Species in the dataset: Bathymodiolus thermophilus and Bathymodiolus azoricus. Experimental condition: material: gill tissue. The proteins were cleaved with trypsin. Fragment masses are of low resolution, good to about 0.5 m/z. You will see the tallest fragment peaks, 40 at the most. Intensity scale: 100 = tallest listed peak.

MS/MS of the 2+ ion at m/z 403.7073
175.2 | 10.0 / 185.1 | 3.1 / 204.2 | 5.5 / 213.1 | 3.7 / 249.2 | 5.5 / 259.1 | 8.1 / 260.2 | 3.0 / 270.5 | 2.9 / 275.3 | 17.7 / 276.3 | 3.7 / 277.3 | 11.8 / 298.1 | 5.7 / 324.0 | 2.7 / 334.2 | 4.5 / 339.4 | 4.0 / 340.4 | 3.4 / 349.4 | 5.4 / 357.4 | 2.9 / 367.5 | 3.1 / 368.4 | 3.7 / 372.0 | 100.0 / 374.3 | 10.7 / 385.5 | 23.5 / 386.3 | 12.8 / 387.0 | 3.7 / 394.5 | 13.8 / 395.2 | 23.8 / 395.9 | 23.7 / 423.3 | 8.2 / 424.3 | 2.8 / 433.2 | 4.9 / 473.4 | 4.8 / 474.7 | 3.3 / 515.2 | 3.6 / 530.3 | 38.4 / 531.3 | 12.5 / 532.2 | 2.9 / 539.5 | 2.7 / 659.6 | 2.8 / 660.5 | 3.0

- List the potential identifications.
  M(ox)EGVVAGK - 99%

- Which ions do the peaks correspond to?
  y2 (204.2); a2 (249.2); b2-H2O (259.1); y3 (275.3); b2 (277.3); b3 (334.2); y4 (374.3); b4 (433.2); y5 (473.4); y6 (530.3); y6 13C (531.3); y7 (659.6); b7 (660.5)